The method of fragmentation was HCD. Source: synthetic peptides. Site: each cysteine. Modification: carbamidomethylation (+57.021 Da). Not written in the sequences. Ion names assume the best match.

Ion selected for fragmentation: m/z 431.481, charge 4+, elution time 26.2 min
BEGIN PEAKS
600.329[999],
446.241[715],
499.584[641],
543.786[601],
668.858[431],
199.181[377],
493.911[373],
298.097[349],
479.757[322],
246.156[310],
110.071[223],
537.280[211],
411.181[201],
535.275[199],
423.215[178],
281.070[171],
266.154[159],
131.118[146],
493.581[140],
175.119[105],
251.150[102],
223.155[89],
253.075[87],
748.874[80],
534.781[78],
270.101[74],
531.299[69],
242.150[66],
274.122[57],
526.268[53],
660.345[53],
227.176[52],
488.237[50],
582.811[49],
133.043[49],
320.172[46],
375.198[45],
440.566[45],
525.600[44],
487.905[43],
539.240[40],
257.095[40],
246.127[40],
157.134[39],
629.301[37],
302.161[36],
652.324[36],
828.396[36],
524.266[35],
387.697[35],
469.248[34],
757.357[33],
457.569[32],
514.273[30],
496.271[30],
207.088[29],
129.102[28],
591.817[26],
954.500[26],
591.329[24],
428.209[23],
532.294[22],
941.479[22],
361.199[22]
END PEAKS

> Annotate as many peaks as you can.
y(1) +R: 175.119
y(2) +A: 246.156
y(3) +E: 375.198
y(4) +R: 531.299
y(4) 2+: 266.154
y(6) 2+ +QD: 387.697
y(7) 2+ +A: 423.215
y(8) 2+ +L: 479.757
y(8) 3+: 320.172
y(9) 2+ +Q: 543.786
y(10) 2+ +L: 600.329
y(11) 2+ +H: 668.858
y(11) 3+: 446.241
y(12) 2+ +C: 748.874
y(12) 3+: 499.584
y(13) 3+ +L: 537.280
b(2) +LL: 227.176
b(4) +CH: 524.266
y(4)-NH3: 514.273
y(5)-NH3: 629.301
y(6)-NH3: 757.357
y(7)-NH3: 828.396
y(8)-NH3: 941.479
y(9)-H2O 2+: 534.781
y(9)-NH3 2+: 535.275
y(10)-H2O 2+: 591.329
y(10)-NH3 2+: 591.817
y(11)-NH3 2+: 660.345
a(2): 199.181
a(4): 496.271
int(HL-CO): 223.155
int(LQ): 242.150
int(LC-CO): 246.127
int(HL): 251.150
int(CH-CO): 270.101
int(LC): 274.122
int(CH): 298.097
int(LCH): 411.181
int(CHLQ): 539.240
imm. H: 110.071
imm. C(cam): 133.043

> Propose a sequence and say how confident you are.
LLCHLQLAQDREAR
How sure: 99%

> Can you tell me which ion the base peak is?
For m/z 600.329, the assignment is y(10) 2+: the last 10 residues (LQLAQDREAR), charge 2+.